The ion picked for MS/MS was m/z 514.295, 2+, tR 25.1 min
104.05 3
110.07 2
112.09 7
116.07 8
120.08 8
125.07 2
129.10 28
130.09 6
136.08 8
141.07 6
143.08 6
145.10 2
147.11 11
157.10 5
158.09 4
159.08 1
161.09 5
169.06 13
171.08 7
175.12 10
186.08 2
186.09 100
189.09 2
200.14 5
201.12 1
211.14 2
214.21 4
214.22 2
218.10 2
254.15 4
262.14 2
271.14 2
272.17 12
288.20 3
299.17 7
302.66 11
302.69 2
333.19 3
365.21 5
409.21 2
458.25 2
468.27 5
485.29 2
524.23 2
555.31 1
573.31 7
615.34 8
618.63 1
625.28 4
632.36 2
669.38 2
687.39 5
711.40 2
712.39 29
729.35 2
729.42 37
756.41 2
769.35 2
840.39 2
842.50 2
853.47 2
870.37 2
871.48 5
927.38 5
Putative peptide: ANLPFGRPR
Match probability: 0.99
Close rivals: none found
Modifications: none | Chemical formula: C46H74N16O11 | Calculated monoisotopic mass: 1026.5723 Da | Bonds covered: 6 of 8 | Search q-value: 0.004 | Observed mass: 1026.575 Da | Residues the ladder does not order: A1-N2, G6-R7
Ion assignments:
104.05 3 unknown
110.07 2 unknown
112.09 7 immonium R-NH3
116.07 8 unknown
120.08 8 immonium F
125.07 2 unknown
129.10 28 unknown
130.09 6 unknown
136.08 8 unknown
141.07 6 unknown
143.08 6 unknown
145.10 2 unknown
147.11 11 unknown
157.10 5 unknown
158.09 4 a(2)+
159.08 1 unknown
161.09 5 unknown
169.06 13 b(2)-NH3+
171.08 7 unknown
175.12 10 y(1)+
186.08 2 unknown
186.09 100 b(2)+
189.09 2 unknown
200.14 5 unknown
201.12 1 unknown
211.14 2 int(LP)
214.21 4 unknown
214.22 2 unknown
218.10 2 unknown
254.15 4 unknown
262.14 2 unknown
271.14 2 unknown
272.17 12 y(2)+
288.20 3 unknown
299.17 7 b(3)+
302.66 11 unknown
302.69 2 unknown
333.19 3 unknown
365.21 5 y(6)++
409.21 2 unknown
458.25 2 int(PFGR)
468.27 5 y(4)-NH3+
485.29 2 y(4)+
524.23 2 unknown
555.31 1 int(PFGRP)
573.31 7 unknown
615.34 8 y(5)-NH3+
618.63 1 unknown
625.28 4 unknown
632.36 2 y(5)+
669.38 2 unknown
687.39 5 unknown
711.40 2 unknown
712.39 29 y(6)-NH3+
729.35 2 unknown
729.42 37 y(6)+
756.41 2 unknown
769.35 2 unknown
840.39 2 unknown
842.50 2 y(7)+
853.47 2 b(8)+
870.37 2 unknown
871.48 5 unknown
927.38 5 unknown

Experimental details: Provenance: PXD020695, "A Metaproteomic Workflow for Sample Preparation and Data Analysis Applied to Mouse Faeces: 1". Sample details: organism: mouse gut metagenome; material: faeces. Proteins were cut into peptides with trypsin. The peptide ions were fragmented by HCD; the mass spectrometer was Q Exactive HF.